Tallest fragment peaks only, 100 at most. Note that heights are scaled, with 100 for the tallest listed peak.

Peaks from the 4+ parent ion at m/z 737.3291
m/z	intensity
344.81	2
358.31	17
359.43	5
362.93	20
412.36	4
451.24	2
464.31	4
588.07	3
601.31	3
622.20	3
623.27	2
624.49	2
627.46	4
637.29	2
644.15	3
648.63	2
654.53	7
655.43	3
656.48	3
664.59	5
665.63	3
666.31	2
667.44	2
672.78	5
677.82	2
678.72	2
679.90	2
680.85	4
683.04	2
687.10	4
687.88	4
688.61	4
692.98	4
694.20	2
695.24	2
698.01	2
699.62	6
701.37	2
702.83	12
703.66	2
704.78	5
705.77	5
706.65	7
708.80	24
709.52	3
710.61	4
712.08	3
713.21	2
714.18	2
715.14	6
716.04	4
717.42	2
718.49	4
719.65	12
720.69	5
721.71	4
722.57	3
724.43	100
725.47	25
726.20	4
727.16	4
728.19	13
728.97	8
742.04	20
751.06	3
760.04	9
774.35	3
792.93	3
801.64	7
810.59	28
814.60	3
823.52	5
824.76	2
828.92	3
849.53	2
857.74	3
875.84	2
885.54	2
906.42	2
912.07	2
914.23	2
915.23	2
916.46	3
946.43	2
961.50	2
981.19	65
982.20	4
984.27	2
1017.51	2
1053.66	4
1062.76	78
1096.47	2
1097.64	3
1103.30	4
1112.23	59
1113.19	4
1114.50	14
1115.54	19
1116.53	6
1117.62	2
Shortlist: {"KWM[Oxidation]M[Oxidation]EHEENLSATPDEYVPYSTTR": "98%"}
Modifications: oxidation on M3 and oxidation on M4 | Monoisotopic mass: 2945.2848 Da | Error: +0.9 ppm | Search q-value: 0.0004 | Order not shown by the fragments: K1-A12, P14-D15, S21-R24
Fragment ions:
| m/z | ion |
|---|---|
| 464.31 | y4 |
| 627.46 | y5 |
| 724.43 | y6 |
| 362.93 | y6++ |
| 823.52 | y7 |
| 1115.54 | y9 |
| 760.04 | b12++ |
| 810.59 | b13++ |
| 981.19 | b16++ |
| 1062.76 | b17++ |
| 708.80 | b17+++ |
| 1112.23 | b18++ |
| 725.47 | y6 M+1 |

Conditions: Origin (species): Magallana gigas. Sample details: material: gill mitochondria. Protein cleavage by trypsin. Fragmentation by CID. Fragment tolerance: 0.5 m/z.